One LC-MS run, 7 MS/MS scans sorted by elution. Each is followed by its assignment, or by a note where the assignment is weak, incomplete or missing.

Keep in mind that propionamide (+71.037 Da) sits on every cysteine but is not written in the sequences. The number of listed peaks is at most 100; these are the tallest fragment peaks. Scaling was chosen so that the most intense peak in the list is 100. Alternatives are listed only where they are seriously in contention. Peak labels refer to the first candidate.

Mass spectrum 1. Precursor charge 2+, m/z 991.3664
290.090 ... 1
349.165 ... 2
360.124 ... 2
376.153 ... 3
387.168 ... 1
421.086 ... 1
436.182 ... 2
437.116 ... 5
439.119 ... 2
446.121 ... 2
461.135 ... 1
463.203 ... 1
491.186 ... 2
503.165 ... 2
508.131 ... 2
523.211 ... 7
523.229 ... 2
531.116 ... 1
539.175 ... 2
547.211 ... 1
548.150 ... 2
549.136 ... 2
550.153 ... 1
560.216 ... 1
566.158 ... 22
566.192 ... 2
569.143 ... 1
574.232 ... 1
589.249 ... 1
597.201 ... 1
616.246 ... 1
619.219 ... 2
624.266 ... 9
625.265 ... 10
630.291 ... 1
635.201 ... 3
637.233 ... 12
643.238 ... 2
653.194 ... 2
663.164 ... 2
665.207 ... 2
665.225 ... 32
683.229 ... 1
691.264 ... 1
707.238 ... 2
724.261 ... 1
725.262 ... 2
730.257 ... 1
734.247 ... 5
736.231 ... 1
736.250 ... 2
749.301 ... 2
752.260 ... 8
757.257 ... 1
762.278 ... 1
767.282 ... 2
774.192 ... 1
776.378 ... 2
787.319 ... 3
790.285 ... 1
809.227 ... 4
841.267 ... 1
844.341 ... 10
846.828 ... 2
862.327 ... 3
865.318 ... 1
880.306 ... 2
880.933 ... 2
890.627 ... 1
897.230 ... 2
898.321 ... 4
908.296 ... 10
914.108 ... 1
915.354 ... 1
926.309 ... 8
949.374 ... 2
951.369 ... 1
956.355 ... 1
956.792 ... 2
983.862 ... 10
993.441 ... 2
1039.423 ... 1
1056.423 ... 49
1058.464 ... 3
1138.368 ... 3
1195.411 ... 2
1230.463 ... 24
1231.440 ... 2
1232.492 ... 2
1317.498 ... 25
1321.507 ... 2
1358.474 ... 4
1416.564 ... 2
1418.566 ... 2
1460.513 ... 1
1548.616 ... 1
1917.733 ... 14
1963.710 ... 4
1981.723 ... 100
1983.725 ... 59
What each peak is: 349.165 is y2 | 523.211 is y3 | 624.266 is y4 | 787.319 is y5 | 844.341 is y6 | 1056.423 is y8 | 1230.463 is y9 | 1317.498 is y10 | 1416.564 is y11 | 846.828 is y13^2 | 437.116 is b3 | 566.158 is b4 | 665.225 is b5 | 752.260 is b6 | 926.309 is b7 | 1138.368 is b9 | 1195.411 is b10 | 1358.474 is b11 | 548.150 is b4-H2O | 734.247 is b6-H2O | 908.296 is b7-H2O | 637.233 is a5 | 724.261 is a6 | 1981.723 is p | 376.153 is M[+15.9949]EV internal
Interpretation: CDM[+15.9949]EVSCPDGYTCCR
Confidence: near certain, 99%

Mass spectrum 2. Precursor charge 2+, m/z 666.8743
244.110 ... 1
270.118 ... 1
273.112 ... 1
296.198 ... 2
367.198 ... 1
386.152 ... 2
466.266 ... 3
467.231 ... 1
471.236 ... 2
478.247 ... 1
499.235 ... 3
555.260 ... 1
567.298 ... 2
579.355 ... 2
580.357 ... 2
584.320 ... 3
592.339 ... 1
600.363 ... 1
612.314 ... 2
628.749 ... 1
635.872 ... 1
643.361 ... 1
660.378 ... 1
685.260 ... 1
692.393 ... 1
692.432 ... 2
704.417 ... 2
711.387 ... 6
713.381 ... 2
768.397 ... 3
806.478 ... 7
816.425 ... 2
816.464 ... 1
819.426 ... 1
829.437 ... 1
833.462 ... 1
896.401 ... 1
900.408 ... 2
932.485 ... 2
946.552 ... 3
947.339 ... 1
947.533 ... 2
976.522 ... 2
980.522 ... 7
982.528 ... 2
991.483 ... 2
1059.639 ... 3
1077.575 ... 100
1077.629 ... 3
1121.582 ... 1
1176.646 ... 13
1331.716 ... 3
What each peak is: 367.198 is y3 | 466.266 is y4 | 579.355 is y5 | 692.432 is y6 | 806.478 is y7 | 980.522 is y8 | 1077.575 is y9 | 1176.646 is y10 | 296.198 is VVP internal | 386.152 is PCN internal | 499.235 is PCNI internal | 612.314 is PCNIL internal | 711.387 is PCNILV internal
Interpretation: GVVPCNILVGYK
Confidence: near certain, 99%

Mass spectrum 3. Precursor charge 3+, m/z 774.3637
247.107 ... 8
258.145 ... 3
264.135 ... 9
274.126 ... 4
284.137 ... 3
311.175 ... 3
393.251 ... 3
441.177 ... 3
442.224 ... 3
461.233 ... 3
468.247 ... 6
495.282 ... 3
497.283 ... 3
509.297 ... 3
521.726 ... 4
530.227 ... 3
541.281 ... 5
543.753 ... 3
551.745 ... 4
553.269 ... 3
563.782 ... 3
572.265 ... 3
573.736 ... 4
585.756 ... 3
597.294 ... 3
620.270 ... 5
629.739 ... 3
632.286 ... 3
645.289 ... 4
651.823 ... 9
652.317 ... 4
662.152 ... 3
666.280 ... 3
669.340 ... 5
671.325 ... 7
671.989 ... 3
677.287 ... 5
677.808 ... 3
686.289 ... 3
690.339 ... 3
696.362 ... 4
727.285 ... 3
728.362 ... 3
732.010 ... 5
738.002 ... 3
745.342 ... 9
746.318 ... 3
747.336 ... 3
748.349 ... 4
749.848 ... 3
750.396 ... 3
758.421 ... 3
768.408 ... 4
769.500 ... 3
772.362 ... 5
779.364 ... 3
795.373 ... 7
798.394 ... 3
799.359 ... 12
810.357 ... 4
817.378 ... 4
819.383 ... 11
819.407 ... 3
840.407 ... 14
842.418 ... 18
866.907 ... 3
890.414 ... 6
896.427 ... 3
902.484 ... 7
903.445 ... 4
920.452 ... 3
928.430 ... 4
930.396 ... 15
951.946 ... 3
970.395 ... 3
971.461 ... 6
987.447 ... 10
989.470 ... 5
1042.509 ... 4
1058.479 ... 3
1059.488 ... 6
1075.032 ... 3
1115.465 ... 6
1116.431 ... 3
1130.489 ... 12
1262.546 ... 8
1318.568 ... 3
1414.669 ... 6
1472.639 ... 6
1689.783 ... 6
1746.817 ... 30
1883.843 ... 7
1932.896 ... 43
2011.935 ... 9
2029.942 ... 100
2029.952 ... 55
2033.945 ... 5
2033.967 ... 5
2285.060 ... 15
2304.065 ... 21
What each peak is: 393.251 is y3 | 819.383 is y6 | 890.414 is y7 | 1262.546 is y10 | 745.342 is y12^2 | 1689.783 is y14 | 1746.817 is y15 | 1932.896 is y16 | 2029.942 is y17 | 632.286 is b5 | 1472.639 is y12-NH3 | 2011.935 is y17-H2O | 1042.509 is b9-NH3 | 264.135 is a2 | 258.145 is GTV internal | 541.281 is PWGTV internal | 669.340 is PWGTVQ internal
Interpretation: QYPWGTVQVENEAHCDFVK
Confidence: near certain, 99%

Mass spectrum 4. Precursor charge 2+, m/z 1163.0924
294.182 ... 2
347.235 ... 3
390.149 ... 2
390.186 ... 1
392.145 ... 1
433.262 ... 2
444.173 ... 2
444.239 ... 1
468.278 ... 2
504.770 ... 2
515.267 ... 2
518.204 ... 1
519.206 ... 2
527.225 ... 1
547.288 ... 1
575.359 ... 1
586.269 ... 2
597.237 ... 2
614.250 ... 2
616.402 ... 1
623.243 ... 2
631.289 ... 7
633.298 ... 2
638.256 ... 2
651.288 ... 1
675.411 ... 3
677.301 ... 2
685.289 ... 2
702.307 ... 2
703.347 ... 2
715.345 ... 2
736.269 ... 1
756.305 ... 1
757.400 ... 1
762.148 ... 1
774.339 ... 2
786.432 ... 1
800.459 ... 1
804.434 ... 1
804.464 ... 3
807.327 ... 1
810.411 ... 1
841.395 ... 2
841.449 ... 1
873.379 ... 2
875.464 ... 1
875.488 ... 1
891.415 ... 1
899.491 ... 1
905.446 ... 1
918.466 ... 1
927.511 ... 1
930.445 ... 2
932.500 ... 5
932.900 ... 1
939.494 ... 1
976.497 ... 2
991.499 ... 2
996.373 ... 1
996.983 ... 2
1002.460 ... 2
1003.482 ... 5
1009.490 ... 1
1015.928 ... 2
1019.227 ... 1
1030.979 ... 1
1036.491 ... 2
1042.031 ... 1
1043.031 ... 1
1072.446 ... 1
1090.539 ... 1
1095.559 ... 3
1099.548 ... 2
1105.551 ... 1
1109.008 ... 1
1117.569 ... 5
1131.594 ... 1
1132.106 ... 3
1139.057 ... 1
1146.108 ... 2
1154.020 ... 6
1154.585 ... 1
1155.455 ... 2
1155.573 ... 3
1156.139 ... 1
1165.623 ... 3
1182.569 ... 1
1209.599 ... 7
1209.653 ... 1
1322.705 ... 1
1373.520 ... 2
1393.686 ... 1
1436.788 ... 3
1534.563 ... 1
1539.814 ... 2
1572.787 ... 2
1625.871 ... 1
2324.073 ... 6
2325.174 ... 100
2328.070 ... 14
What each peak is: 347.235 is y3 | 675.411 is y6 | 804.434 is y7 | 875.488 is y8 | 932.500 is y9 | 1095.559 is y10 | 1209.599 is y11 | 1322.705 is y12 | 1042.031 is y19^2 | 390.149 is b3 | 518.204 is b4 | 631.289 is b5 | 1003.482 is b9 | 1393.686 is b12 | 786.432 is y7-H2O | 614.250 is b5-NH3 | 685.289 is b6-NH3 | 873.379 is b8-NH3 | 939.494 is b9-CH4SO | 1099.548 is b10-NH3 | 1154.585 is p-NH3^2 | 2325.174 is p
Interpretation: NQM[+15.9949]QIASTLLNYGAETNIVTK
Confidence: near certain, 99%

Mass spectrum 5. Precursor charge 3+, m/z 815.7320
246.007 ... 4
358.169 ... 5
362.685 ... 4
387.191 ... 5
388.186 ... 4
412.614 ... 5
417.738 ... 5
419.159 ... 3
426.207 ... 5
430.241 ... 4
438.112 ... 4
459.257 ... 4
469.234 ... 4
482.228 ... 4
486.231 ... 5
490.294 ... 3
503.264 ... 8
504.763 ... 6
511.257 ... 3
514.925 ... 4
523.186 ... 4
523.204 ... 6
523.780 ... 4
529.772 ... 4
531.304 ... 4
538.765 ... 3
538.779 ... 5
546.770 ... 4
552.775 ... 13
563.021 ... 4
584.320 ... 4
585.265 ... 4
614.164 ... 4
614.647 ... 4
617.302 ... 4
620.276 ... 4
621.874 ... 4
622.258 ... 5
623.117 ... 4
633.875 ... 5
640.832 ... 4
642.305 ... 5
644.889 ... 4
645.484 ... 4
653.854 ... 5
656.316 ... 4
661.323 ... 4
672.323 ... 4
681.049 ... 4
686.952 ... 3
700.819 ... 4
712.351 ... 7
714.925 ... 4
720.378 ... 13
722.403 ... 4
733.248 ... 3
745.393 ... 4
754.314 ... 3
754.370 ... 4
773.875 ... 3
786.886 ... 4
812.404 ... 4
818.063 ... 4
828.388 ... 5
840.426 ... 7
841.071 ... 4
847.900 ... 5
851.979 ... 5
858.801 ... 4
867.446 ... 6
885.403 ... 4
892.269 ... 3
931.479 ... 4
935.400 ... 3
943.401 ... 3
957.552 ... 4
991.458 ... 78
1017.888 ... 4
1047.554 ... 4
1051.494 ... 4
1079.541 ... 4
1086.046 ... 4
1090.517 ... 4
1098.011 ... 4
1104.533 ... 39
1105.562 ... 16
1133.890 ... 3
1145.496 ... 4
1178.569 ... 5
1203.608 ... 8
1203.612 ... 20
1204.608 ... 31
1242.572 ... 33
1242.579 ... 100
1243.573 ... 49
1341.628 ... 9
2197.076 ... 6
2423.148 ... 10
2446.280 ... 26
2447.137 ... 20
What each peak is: 1145.496 is y9 | 1242.572 is y10 | 1341.628 is y11 | 617.302 is b5 | 828.388 is b7 | 991.458 is b8 | 1104.533 is b9 | 552.775 is b9^2 | 1203.608 is b10 | 1178.569 is y10-CH4SO | 459.257 is PVVY internal | 503.264 is KPNY internal | 523.186 is PDYM[+15.9949] internal | 1243.573 is y10 isotope
Interpretation: MDLEKPNYIVPDYM[+15.9949]PVVYDK
Confidence: very likely, 90%

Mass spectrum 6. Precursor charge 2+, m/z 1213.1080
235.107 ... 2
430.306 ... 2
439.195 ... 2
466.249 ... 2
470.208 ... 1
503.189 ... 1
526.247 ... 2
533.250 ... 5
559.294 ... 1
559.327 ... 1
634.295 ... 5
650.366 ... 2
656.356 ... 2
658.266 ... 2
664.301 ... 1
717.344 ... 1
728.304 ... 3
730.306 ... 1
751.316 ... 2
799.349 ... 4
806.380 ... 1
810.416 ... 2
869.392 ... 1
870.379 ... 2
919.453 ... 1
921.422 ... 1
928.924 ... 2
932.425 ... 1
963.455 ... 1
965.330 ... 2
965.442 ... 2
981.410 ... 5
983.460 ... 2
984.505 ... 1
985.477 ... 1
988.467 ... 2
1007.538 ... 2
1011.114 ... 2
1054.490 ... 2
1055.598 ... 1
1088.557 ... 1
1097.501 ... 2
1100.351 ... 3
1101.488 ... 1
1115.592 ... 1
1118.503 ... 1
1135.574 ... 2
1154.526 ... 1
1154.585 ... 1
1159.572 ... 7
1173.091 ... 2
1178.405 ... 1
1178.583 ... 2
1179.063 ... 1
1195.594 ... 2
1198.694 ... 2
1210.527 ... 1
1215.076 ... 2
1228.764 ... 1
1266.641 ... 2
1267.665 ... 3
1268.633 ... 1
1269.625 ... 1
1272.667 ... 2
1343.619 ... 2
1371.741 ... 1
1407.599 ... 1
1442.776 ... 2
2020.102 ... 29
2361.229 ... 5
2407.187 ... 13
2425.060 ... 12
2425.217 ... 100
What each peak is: 533.250 is y4 | 634.295 is y5 | 963.455 is y8 | 1159.572 is y10 | 1272.667 is y11 | 1371.741 is y12 | 1442.776 is y13 | 2020.102 is y20 | 503.189 is b5 | 728.304 is b8 | 799.349 is b9 | 870.379 is b10 | 983.460 is b11 | 1054.490 is b12 | 1266.641 is b14 | 439.195 is b5-CH4SO | 664.301 is b8-CH4SO | 806.380 is b10-CH4SO | 965.442 is b11-H2O | 1135.574 is b13-H2O | 2425.217 is p
Interpretation: NSGM[+15.9949]PPGAAAIAVLPVTLDTPM[+15.9949]NR
Confidence: near certain, 99%

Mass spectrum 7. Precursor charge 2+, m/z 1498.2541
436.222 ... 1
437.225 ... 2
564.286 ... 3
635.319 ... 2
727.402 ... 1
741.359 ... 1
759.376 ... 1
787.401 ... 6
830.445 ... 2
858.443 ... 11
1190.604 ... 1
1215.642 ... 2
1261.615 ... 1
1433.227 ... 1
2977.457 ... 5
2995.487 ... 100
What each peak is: 436.222 is y4 | 564.286 is y6 | 635.319 is y7 | 1261.615 is y13 | 787.401 is b8 | 858.443 is b9 | 1215.642 is b12 | 830.445 is a9 | 2995.487 is p
Interpretation: VSMELGGLAPFIVFDSANVDQAVAGAMASK
Confidence: toss-up, 60%
Other candidates: something unlisted (toss-up, 40%)

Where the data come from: Sample organism: Homo sapiens. Sample details: material: cerebral cortex; clinical group: Alzheimer disease; extract: sarkosyl-insoluble fraction. Enzymatic digestion was performed using trypsin. Recorded on timsTOF Pro.